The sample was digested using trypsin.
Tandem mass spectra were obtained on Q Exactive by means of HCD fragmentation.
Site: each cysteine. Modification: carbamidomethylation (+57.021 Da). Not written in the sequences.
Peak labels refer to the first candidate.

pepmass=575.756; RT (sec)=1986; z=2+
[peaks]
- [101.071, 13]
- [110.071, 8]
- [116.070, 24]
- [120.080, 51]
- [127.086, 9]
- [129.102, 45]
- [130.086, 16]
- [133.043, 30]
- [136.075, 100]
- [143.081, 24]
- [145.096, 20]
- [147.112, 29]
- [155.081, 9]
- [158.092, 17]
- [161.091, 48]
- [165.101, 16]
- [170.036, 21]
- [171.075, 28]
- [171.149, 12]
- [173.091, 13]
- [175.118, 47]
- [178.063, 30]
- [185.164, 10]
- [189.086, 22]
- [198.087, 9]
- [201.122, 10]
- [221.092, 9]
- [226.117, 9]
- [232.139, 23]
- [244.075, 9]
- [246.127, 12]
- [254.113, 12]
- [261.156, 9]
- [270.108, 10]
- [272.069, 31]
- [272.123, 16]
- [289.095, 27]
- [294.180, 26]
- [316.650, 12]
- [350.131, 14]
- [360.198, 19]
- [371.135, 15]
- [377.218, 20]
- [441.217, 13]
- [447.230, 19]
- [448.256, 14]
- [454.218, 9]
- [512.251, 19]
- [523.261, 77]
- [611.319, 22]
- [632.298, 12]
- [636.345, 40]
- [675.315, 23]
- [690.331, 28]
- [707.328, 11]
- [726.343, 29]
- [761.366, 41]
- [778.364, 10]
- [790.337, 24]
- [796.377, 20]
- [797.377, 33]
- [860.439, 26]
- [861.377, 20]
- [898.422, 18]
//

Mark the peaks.
120.080	immonium F
129.102	y1-H2O+
130.086	y1-NH3+
136.075	immonium Y
147.112	y1+
161.091	a2+
171.075	b2-H2O+
189.086	b2+
272.123	b3-H2O+
294.180	y2+
350.131	internal ADY
377.218	y3-CH4SO+
441.217	y3+
448.256	y4-CH4SO+
512.251	y4+
611.319	y5-CH4SO+
675.315	y5+
726.343	y6-CH4SO+
790.337	y6+
797.377	y7-CH4SO+
861.377	y7+
898.422	y8-CH4SO+

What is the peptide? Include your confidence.
* TSTADYAM(+15.99)FK | 0.99

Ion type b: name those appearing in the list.
b2.

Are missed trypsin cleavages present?
No.

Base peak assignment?
The m/z 136.075 peak is immonium Y, meaning the immonium ion of tyrosine.

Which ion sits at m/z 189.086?
The peak at m/z 189.086 belongs to b2+, i.e. the first 2 residues (TS), charge 1+.